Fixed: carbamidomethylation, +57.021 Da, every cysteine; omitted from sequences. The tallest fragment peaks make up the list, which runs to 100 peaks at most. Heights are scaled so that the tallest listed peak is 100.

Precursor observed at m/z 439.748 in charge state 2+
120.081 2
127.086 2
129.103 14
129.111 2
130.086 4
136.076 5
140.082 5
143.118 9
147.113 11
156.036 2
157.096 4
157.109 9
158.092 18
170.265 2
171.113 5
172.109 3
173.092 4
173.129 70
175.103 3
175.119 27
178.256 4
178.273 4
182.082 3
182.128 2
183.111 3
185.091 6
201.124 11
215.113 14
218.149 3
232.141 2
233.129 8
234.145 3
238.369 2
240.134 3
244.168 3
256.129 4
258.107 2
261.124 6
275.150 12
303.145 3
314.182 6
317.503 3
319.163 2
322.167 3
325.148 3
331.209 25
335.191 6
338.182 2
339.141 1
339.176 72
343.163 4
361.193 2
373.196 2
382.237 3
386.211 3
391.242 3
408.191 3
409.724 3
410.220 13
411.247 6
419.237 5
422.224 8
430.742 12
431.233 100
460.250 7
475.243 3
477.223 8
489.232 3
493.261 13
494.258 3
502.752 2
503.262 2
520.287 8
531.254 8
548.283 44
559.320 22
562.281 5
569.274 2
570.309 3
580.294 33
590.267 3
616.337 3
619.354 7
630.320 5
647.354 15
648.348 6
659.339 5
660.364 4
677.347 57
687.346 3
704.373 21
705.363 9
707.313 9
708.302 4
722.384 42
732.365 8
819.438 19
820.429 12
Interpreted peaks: [(431.233, "prec-NH3^2"), (548.283, "b4"), (722.384, "y6"), (175.119, "y1"), (331.209, "y3"), (559.320, "y5"), (704.373, "b6"), (158.092, "y1-NH3"), (647.354, "b5"), (215.113, "y2-NH3"), (129.103, "internal VG-CO"), (430.742, "prec-H2O^2"), (705.363, "y6-NH3"), (157.109, "y1-H2O"), (520.287, "a4"), (531.254, "b4-NH3"), (619.354, "a5"), (460.250, "y4"), (314.182, "y3-NH3"), (419.237, "b3"), (630.320, "b5-NH3"), (136.076, "imm. Y"), (157.096, "internal VG"), (303.145, "b2-NH3"), (687.346, "b6-NH3"), (391.242, "a3"), (232.141, "y2"), (129.111, "a1")]
Best candidate: RYVEVGR (strong, 90%)
Formula: C38H63N13O11 | Cleavages seen: 6 of 6 | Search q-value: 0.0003 | Residues whose order the peaks leave open: none

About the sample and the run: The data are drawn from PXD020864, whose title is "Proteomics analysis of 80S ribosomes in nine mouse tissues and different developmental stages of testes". The sample was sourced from Mus musculus. Recorded for this sample: material: testis; time: adult; extract: 80S ribosome (monosome) proteins. Enzymatic digestion was performed using trypsin. These are HCD spectra acquired on Orbitrap Fusion Lumos.